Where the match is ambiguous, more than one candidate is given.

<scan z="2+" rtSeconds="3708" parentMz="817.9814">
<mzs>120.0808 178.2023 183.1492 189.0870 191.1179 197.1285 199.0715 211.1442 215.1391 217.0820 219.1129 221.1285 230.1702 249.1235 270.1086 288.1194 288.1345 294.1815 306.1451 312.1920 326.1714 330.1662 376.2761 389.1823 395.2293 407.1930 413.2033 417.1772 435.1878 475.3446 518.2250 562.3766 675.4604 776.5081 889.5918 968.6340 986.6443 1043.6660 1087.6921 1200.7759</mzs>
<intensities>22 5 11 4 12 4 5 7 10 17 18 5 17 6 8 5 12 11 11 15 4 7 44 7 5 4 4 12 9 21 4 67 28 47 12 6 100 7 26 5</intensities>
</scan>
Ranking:
  FASEITPITISVK[TMT6plex], 99%
Elemental formula: C73[13C]4H128N15[15N]O22; Precursor mass error: -0.7 ppm; Matched intensity: 93%; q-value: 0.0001; From protein: Acetyl-CoA acetyltransferase, mitochondrial (Acat1, Q8QZT1); Organism: Mus musculus; Precursor neutral mass: 1633.948 Da; Order taken from the database: F1-A2
Identified fragments: y7 986.6443, y3 562.3766, y5 776.5081, y1 376.2761, y4 675.4604, y8 1087.6921, imm(F) 120.0808, y2 475.3446, b2 219.1129, int SE 217.0820, intact tag 230.1702, int ITP 312.1920, b3-H2O 288.1345, b4-H2O 417.1772, a2 191.1179, y6 889.5918, int PI-CO 183.1492, b3 306.1451, int ITP-H2O 294.1815, int IT 215.1391, b4 435.1878, int ASE-H2O 270.1086, int PI 211.1442, int SEI 330.1662, y7-H2O 968.6340, y9 1200.7759, int ASE 288.1194, int SE-H2O 199.0715, int IT-H2O 197.1285, a4 407.1930, int SE-CO 189.0870

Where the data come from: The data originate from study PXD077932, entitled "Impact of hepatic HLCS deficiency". Sample species: Mus musculus. Sample details: run type: fraction series; material: liver; genotype: Hlcs floxed; time: 24 h fasted; tmt mix: eGFP-injected control and iCre-injected Hlcs liver knockout; fraction: 6. The sample was digested using trypsin. The measurements used Orbitrap Fusion Lumos as the mass spectrometer and HCD for fragmentation.